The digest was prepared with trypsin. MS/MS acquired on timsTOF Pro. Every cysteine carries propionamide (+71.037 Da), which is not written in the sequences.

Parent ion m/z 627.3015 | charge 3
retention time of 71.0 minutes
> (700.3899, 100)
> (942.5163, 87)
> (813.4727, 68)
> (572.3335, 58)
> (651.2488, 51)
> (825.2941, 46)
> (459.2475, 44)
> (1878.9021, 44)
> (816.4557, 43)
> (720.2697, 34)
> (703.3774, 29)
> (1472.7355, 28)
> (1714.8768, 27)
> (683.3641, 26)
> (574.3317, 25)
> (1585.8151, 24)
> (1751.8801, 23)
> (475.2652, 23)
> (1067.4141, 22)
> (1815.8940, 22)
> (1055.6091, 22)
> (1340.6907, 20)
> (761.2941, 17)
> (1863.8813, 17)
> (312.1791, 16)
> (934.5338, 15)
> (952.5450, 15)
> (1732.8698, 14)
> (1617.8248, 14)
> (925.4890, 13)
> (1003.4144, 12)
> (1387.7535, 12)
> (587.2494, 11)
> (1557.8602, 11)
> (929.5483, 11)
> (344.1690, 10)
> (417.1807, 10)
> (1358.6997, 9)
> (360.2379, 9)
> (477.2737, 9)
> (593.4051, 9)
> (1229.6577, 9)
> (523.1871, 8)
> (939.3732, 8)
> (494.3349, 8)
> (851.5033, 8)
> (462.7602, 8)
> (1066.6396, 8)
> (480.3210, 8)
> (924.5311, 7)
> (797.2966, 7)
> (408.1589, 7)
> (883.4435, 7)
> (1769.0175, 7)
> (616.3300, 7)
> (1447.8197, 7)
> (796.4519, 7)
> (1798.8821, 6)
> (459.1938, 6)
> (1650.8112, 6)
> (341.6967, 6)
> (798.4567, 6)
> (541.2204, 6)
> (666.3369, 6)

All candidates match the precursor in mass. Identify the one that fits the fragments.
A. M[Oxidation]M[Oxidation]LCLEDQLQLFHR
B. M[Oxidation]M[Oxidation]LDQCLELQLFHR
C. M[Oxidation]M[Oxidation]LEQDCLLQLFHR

The answer is M[Oxidation]M[Oxidation]LDQCLELQLFHR, option B.

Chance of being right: 0.99
Assigned peaks:
| m/z | ion |
|---|---|
| 312.1791 | y2 +HR |
| 459.2475 | y3 +F |
| 572.3335 | y4 +L |
| 700.3899 | y5 +Q |
| 813.4727 | y6 +L |
| 942.5163 | y7 +E |
| 1055.6091 | y8 +L |
| 1229.6577 | y9 +C |
| 1472.7355 | y11 +DQ |
| 1585.8151 | y12 +L |
| 1732.8698 | y13 +M[Oxidation] |
| 408.1589 | b3 +M[Oxidation]M[Oxidation]L |
| 523.1871 | b4 +D |
| 651.2488 | b5 +Q |
| 825.2941 | b6 +C |
| 1067.4141 | b8 +LE |
| 683.3641 | y5-NH3 |
| 796.4519 | y6-NH3 |
| 925.4890 | y7-NH3 |
| 462.7602 | y7-H2O(2+) |
| 1340.6907 | y10-NH3 |
| 459.1938 | b4-CH4SO |
| 587.2494 | b5-CH4SO |
| 761.2941 | b6-CH4SO |
| 797.2966 | a6 |
| 417.1807 | int(CLE) |